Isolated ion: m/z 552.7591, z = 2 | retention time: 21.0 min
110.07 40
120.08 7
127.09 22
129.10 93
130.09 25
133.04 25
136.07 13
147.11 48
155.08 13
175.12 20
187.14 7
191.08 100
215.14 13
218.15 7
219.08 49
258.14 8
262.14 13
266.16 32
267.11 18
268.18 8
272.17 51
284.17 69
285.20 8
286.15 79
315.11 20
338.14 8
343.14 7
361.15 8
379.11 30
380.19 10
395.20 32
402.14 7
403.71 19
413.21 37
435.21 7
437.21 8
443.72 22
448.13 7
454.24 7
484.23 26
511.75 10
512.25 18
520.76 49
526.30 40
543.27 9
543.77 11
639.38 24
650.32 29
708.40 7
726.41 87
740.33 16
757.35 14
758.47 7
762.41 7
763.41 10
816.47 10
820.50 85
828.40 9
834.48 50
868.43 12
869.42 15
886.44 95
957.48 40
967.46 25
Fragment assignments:
* 110.07 = H immonium
* 129.10 = y1-H2O
* 130.09 = y1-NH3
* 133.04 = C(cam) immonium
* 147.11 = y1
* 155.08 = b2-CH4SO
* 191.08 = a2
* 219.08 = b2
* 266.16 = y2-H2O
* 267.11 = EH internal
* 284.17 = y2
* 315.11 = b3-CH4SO
* 343.14 = C[Carbamidomethyl]SL-H2O internal
* 361.15 = C[Carbamidomethyl]SL internal
* 379.11 = b3
* 380.19 = IEH internal
* 395.20 = y3-H2O
* 402.14 = b4-CH4SO
* 413.21 = y3
* 435.21 = y7-NH3²⁺
* 443.72 = y7²⁺
* 448.13 = b4-H2O
* 520.76 = prec-CH4SO²⁺
* 526.30 = y4
* 639.38 = y5
* 708.40 = y6-H2O
* 726.41 = y6
* 757.35 = b7-CH4SO
* 868.43 = y7-H2O
* 869.42 = y7-NH3
* 886.44 = y7
* 957.48 = y8
Call: M[Oxidation]AC[Carbamidomethyl]SLIEHK
P(correct): 99%
Lower-ranked matches: none in contention
PTMs: oxidation on M1 and carbamidomethylation on C3; Error: -6.1 ppm; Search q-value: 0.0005; Source protein: Large ribosomal subunit protein bL17 (rplQ, A5FN14); Location: 24-32; Organism: Flavobacterium johnsoniae; Termini: one end was not made by the enzyme; Residues the ladder does not order: none

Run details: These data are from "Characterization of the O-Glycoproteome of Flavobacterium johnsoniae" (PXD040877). Derived from Flavobacterium johnsoniae UW101. Protease: trypsin. Data were collected on Orbitrap Fusion Lumos.